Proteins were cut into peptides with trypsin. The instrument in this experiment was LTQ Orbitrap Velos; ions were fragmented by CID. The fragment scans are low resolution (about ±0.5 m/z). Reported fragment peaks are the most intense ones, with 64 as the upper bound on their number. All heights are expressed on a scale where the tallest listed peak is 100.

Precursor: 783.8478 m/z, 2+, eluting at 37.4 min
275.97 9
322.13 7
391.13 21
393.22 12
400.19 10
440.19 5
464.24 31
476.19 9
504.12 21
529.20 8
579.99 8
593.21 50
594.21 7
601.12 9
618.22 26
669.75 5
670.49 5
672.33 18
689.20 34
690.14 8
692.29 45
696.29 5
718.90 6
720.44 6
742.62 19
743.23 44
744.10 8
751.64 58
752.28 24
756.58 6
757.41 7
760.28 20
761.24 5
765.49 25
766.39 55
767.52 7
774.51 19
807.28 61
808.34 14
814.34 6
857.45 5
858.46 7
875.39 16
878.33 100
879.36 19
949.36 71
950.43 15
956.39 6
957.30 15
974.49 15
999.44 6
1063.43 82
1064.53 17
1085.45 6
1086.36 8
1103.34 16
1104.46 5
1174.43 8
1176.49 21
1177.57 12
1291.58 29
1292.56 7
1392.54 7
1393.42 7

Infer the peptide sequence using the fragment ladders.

The neutral mass of the precursor (m/z 783.8478, 2+) is 1565.681 Da.

The y ions, taken from the C-terminus, build up from water plus a proton (19.018):
y2 322.13: +303.11 = a gap (could be F + R, or M(+15.99) + R, in either order)
y3 393.22: +71.09 = A
y4 464.24: +71.02 = A
y5 593.21: +128.97 = E
y6 692.29: +99.08 = V
y7 807.28: +114.99 = D
y8 878.33: +71.05 = A
y9 949.36: +71.03 = A
y10 1063.43: +114.07 = N
y11 1176.49: +113.06 = L/I
y12 1291.58: +115.09 = D
MH+ exceeds the last y ion by 275.11, corresponding to a gap (could be F + K/Q, or K/Q + M(+15.99), in either order)

Here is the b series, read from the N-terminus and starting from a proton (1.007):
b2 275.97: +274.96 = a gap (could be F + K/Q, or K/Q + M(+15.99), in either order)
b3 391.13: +115.16 = D
b4 504.12: +112.99 = L/I
b5 618.22: +114.10 = N
b6 689.20: +70.98 = A
b7 760.28: +71.08 = A
b8 875.39: +115.11 = D
b9 974.49: +99.10 = V
b10 1103.34: +128.85 = E
b11 1174.43: +71.09 = A
b13 1392.54: +218.11 = a gap (could be A + F, or A + M(+15.99), or C + D, or M + S, in either order)
(MH+ - H2O) less the final b ion: 156.14 = R

Between the cleavages of b 1392.54 and y 322.13, by the precursor mass: 146.97 = perhaps F, or M(+15.99)

Reading, N- to C-terminus: [274.96 Da]DLNAADVEAA[146.97 Da]R (unresolved stretches are given as masses). Read L as L or I.

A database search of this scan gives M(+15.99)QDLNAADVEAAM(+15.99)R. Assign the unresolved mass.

Gap 274.96 -> M(+15.99)Q (275.094)
Gap 146.97 -> M(+15.99) (147.035)
Its calculated mass is 1565.681 Da, and the precursor gives 1565.681.

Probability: 99%
Peak labels: y2 = 322.13; y3 = 393.22; y4 = 464.24; y5 = 593.21; y6 = 692.29; y7 = 807.28; y8 = 878.33; y8++ = 440.19; y9 = 949.36; y10 = 1063.43; y11 = 1176.49; y12 = 1291.58; b2 = 275.97; b3 = 391.13; b4 = 504.12; b5 = 618.22; b6 = 689.20; b7 = 760.28; b8 = 875.39; b9 = 974.49; b10 = 1103.34; b11 = 1174.43; b13 = 1392.54; b5-NH3 = 601.12; b6-NH3 = 672.33; b7-NH3 = 743.23; b9-H2O = 956.39; b9-NH3 = 957.30; b10-H2O = 1085.45; b10-NH3 = 1086.36; a4 = 476.19; y5 M+1 = 594.21; b6 M+1 = 690.14; b7-NH3 M+1 = 744.10; b7 M+1 = 761.24; y7 M+1 = 808.34; y8 M+1 = 879.36; y9 M+1 = 950.43; y10 M+1 = 1064.53; b10 M+1 = 1104.46; y11 M+1 = 1177.57; y12 M+1 = 1292.56; b13 M+1 = 1393.42